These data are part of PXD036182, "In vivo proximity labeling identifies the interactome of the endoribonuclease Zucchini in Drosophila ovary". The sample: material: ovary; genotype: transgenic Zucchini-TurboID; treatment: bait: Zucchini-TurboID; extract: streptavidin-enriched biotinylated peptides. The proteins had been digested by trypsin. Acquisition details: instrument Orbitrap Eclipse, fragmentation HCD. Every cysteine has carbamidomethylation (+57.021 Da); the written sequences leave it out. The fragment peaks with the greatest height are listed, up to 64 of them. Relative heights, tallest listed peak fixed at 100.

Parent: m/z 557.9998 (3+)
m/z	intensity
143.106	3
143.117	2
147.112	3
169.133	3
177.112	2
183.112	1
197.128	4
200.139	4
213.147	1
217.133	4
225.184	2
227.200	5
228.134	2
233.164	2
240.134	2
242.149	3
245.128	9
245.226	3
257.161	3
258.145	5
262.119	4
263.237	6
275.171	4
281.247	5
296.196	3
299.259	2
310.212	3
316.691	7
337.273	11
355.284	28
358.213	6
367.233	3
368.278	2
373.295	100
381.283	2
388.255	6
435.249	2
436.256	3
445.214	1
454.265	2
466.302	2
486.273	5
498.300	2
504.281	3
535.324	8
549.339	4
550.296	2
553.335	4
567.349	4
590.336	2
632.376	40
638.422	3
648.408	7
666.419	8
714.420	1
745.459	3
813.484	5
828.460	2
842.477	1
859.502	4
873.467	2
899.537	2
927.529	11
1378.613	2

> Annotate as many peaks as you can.
147.112 [y_1 +K] | 275.171 [y_2 +Q] | 388.255 [y_3 +I] | 535.324 [y_4 +F] | 632.376 [y_5 +P] | 316.691 [y_5 2+] | 745.459 [y_6 +L] | 859.502 [y_7 +N] | 197.128 [b_2 +VP] | 296.196 [b_3 +V] | 466.302 [b_5 +LG] | 553.335 [b_6 +S] | 666.419 [b_7 +L] | 813.484 [b_8 +F] | 927.529 [b_9 +N] | 257.161 [y_2-H2O] | 258.145 [y_2-NH3] | 842.477 [y_7-NH3] | 648.408 [b_7-H2O] | 169.133 [a_2] | 638.422 [a_7] | 899.537 [a_9] | 310.212 [internal PVL] | 358.213 [internal LPF] | 367.233 [internal PVLG] | 454.265 [internal PVLGS] | 486.273 [internal PFIQ] | 567.349 [internal PVLGSL]

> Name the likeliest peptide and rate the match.
* VPVLGSLFNLPFIQK - 99%

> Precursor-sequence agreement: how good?
Calculated m/z: 557.9993; error: +1.0 ppm.